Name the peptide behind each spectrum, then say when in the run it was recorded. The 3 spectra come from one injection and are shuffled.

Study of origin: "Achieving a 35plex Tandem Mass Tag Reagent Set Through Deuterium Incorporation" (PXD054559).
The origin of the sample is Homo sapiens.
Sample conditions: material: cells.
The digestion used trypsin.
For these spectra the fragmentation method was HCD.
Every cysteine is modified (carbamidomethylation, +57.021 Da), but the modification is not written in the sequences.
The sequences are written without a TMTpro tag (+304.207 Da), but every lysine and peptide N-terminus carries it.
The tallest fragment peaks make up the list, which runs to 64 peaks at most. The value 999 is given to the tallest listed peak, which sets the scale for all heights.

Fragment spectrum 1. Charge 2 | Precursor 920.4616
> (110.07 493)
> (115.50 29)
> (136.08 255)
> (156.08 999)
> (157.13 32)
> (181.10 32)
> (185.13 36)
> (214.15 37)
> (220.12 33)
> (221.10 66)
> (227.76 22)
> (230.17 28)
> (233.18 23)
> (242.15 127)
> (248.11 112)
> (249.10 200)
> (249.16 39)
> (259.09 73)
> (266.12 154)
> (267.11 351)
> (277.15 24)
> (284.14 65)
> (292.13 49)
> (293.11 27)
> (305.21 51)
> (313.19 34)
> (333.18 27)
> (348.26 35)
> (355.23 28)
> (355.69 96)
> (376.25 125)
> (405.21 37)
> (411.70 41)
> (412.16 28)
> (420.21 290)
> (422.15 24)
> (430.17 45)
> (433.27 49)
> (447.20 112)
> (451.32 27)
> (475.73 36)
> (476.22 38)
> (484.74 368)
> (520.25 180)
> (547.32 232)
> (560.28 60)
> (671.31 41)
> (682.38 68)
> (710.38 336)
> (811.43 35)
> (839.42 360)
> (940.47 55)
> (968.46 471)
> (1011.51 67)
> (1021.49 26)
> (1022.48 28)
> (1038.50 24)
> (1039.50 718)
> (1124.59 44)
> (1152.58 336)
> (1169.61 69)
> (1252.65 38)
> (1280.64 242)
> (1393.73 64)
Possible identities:
1. AGNYEEALQLYQH	0.99
Marked peaks: {"immonium H": 110.07, "immonium Y": 136.08, "y1": 156.08, "int AL-CO": 157.13, "int AL": 185.13, "int LQ-CO": 214.15, "int LQ": 242.15, "int LY-CO": 249.16, "int EE": 259.09, "y2-H2O": 266.12, "y2-NH3": 267.11, "int LY": 277.15, "y2": 284.14, "int YQ": 292.13, "int YE": 293.11, "intact tag": 305.21, "int ALQ": 313.19, "a1": 348.26, "int LQL": 355.23, "b1": 376.25, "int QLY": 405.21, "int YEE": 422.15, "y3-NH3": 430.17, "b2": 433.27, "y3": 447.20, "b3": 547.32, "y4": 560.28, "y5-NH3": 671.31, "a4": 682.38, "b4": 710.38, "a5": 811.43, "b5": 839.42, "a6": 940.47, "b6": 968.46, "a7": 1011.51, "b7-H2O": 1021.49, "b7-NH3": 1022.48, "b7": 1039.50, "a8": 1124.59, "b8": 1152.58, "a9": 1252.65, "b9": 1280.64, "b10": 1393.73}
Eluted at 53.8 min

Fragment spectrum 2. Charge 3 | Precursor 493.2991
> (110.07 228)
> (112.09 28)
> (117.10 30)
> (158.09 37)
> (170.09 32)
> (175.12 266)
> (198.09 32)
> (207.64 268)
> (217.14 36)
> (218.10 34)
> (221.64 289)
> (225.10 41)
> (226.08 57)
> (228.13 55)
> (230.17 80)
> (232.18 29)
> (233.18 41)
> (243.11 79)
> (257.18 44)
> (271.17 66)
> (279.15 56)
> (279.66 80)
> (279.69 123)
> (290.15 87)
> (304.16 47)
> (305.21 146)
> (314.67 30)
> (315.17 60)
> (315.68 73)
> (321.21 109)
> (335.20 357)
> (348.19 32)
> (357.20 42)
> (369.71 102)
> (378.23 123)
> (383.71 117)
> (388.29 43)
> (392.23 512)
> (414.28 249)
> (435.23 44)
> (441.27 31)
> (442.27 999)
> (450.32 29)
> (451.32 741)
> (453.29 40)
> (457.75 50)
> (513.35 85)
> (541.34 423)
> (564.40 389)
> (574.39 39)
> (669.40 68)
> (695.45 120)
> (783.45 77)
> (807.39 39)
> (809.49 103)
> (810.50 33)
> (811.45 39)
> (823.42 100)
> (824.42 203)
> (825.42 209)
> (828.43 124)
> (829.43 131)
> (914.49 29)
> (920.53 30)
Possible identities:
1. HVQNMIK	0.98
Marked peaks: {"immonium H": 110.07, "b1++": 221.64, "int VQ": 228.13, "int QN": 243.11, "b2++": 271.17, "intact tag": 305.21, "b3++": 335.20, "b4-NH3++": 383.71, "b4++": 392.23, "a1": 414.28, "b1": 442.27, "y1": 451.32, "b5++": 457.75, "a2": 513.35, "b2": 541.34, "y2": 564.40, "b3": 669.40, "y3": 695.45, "b4": 783.45, "y4": 809.49, "b5": 914.49, "y5-NH3": 920.53}
Eluted at 24.3 min

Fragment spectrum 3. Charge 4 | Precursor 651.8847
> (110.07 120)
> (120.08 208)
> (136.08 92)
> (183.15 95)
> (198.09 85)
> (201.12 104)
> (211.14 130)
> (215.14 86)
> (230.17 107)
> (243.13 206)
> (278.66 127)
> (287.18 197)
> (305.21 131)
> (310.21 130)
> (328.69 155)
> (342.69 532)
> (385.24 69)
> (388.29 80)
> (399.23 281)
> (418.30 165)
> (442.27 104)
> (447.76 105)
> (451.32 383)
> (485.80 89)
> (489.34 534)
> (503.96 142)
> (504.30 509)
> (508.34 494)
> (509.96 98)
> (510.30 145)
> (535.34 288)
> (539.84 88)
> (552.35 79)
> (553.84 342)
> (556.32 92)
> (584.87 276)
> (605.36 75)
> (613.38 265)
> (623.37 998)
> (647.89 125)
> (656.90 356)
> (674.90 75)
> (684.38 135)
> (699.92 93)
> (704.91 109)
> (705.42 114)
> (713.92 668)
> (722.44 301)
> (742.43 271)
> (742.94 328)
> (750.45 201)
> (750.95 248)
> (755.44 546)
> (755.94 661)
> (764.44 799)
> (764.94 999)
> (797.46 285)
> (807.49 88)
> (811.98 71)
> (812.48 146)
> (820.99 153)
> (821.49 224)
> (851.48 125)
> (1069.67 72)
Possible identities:
1. DRLPLAVVGSNTIIEVN(+0.98)GK	0.99
Marked peaks: {"int LP-CO": 183.15, "int LP": 211.14, "int TI": 215.14, "int IE": 243.13, "intact tag": 305.21, "y1": 451.32, "b6++": 485.80, "y2": 508.34, "b7++": 535.34, "b8++": 584.87, "y3-H2O": 605.36, "b9++": 613.38, "y3": 623.37, "b10-H2O++": 647.89, "b10++": 656.90, "b11-H2O++": 704.91, "y4-NH3": 705.42, "b11++": 713.92, "y4": 722.44, "b12-H2O++": 755.44, "b12-NH3++": 755.94, "b12++": 764.44, "b12++ M+1": 764.94, "b13-H2O++": 811.98, "b13++": 820.99, "b13++ M+1": 821.49, "y5": 851.48, "b7": 1069.67}
Eluted at 80.4 min